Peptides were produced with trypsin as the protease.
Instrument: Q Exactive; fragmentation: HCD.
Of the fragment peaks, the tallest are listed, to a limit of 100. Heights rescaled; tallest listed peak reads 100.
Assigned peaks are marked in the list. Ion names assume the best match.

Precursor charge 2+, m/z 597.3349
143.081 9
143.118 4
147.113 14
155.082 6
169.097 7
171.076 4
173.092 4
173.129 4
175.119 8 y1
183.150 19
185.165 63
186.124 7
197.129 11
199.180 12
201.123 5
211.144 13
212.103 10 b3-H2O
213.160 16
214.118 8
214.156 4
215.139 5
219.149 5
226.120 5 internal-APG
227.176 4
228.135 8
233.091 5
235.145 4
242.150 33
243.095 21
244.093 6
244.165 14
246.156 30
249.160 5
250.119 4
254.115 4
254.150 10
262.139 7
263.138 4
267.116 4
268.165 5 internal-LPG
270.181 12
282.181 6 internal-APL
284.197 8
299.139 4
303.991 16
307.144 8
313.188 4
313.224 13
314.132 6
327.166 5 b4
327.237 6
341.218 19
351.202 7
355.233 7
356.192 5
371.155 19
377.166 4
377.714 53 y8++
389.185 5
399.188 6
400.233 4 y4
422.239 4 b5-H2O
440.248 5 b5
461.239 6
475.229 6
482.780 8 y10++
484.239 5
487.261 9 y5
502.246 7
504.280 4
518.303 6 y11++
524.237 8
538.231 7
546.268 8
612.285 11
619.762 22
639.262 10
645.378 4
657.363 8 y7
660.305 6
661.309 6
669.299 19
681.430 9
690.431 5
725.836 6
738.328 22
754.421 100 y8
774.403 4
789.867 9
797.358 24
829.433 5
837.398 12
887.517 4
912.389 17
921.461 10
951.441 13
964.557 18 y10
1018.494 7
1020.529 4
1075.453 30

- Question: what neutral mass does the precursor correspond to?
  First m/z − 1.00728, then × 2: 1192.655 Da.

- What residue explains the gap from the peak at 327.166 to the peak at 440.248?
  gap=113.082; residue=leucine or isoleucine (L/I); residue mass=113.084

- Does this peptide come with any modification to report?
  Modifications to report: none.

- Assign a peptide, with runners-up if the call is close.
  ASAPLPGLSAPGR (confidence 99%)
Likely also present: AAVNVVDFDDK (2+, m/z 596.80): 143.081: b2 | 147.113: y1 | 242.150: b3 | 262.139: y2 | 356.192: b4 | 377.166: y3 | 524.237: y4 | 639.262: y5 | 738.328: y6 | 837.398: y7 | 951.441: y8